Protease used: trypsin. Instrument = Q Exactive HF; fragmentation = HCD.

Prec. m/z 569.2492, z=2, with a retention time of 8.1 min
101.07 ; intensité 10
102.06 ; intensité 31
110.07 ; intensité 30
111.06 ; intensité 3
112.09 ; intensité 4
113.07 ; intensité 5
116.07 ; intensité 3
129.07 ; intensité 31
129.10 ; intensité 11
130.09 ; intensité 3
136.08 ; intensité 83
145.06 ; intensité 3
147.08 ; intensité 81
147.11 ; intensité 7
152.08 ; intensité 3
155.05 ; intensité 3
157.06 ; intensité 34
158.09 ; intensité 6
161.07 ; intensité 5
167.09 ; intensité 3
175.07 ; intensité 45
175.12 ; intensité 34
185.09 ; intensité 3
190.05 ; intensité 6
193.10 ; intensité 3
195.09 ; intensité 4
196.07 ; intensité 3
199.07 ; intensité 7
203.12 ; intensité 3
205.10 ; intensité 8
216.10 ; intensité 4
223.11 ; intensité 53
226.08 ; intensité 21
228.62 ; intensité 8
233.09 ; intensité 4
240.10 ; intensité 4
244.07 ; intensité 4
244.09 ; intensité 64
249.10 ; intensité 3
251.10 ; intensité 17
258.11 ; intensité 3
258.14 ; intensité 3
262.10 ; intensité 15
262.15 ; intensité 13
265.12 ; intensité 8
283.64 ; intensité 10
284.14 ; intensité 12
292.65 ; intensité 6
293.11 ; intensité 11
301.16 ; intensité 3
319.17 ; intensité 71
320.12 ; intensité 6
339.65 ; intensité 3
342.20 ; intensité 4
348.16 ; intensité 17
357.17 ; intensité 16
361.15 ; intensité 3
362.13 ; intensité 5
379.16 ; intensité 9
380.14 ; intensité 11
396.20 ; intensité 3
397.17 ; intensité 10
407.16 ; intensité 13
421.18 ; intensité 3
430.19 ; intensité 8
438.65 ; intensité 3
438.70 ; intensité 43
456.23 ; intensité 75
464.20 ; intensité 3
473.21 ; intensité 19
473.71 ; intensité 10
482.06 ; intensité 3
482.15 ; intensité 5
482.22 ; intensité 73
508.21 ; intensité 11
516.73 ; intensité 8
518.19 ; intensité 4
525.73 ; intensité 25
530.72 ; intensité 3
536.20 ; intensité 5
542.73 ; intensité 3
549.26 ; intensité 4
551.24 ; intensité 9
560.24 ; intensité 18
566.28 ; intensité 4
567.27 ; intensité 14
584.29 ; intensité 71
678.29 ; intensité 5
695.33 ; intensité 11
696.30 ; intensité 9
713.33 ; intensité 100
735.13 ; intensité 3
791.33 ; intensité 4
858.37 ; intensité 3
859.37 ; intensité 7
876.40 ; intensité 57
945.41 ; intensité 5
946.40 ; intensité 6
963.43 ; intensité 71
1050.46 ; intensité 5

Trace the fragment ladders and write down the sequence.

The precursor has m/z 569.2492 and charge 2+, which gives a neutral mass of 1136.484 Da.

Beginning at water plus a proton (19.018), read the y ions from the C-terminus:
y1 175.12: +156.10 = R
y2 262.15: +87.03 = S
y3 319.17: +57.02 = G
y4 456.23: +137.06 = H
y5 584.29: +128.06 = Q
y6 713.33: +129.04 = E
y7 876.40: +163.07 = Y
y8 963.43: +87.03 = S
y9 1050.46: +87.03 = S
Last y ion to whole peptide (MH+): 87.03 = S

b ions in order from the N-terminus, measured from a proton (1.007):
b2 175.07: +174.06 = a mass that would fit S + S
b3 262.10: +87.03 = S

SSSYEQHGSR matches; calculated mass 1136.485 Da.

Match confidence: 0.99
Labelled peaks: {"101.07": "immonium Q", "102.06": "immonium E", "110.07": "immonium H", "112.09": "immonium R-NH3", "136.08": "immonium Y", "145.06": "int GS", "147.08": "a2+", "157.06": "b2-H2O+", "158.09": "y1-NH3+", "167.09": "int HG-CO", "175.07": "b2+", "175.12": "y1+", "195.09": "int HG", "223.11": "int SY-CO", "233.09": "int SY-H2O", "240.10": "int EQ-H2O", "244.09": "b3-H2O+", "251.10": "int SY", "258.11": "int EQ", "262.10": "b3+", "262.15": "y2+", "265.12": "int YE-CO", "283.64": "y5-H2O++", "284.14": "y5-NH3++", "292.65": "y5++", "293.11": "int YE", "301.16": "y3-H2O+", "319.17": "y3+", "348.16": "y6-H2O++", "357.17": "y6++", "362.13": "int SYE-H2O", "380.14": "int SYE", "407.16": "b4-H2O+", "430.19": "y7-NH3++", "438.70": "y7++", "456.23": "y4+", "473.21": "y8-H2O++", "473.71": "y8-NH3++", "482.22": "y8++", "516.73": "y9-H2O++", "525.73": "y9++", "536.20": "b5-H2O+", "560.24": "prec-H2O++", "566.28": "y5-H2O+", "567.27": "y5-NH3+", "584.29": "y5+", "695.33": "y6-H2O+", "696.30": "y6-NH3+", "713.33": "y6+", "859.37": "y7-NH3+", "876.40": "y7+", "946.40": "y8-NH3+", "963.43": "y8+", "1050.46": "y9+"}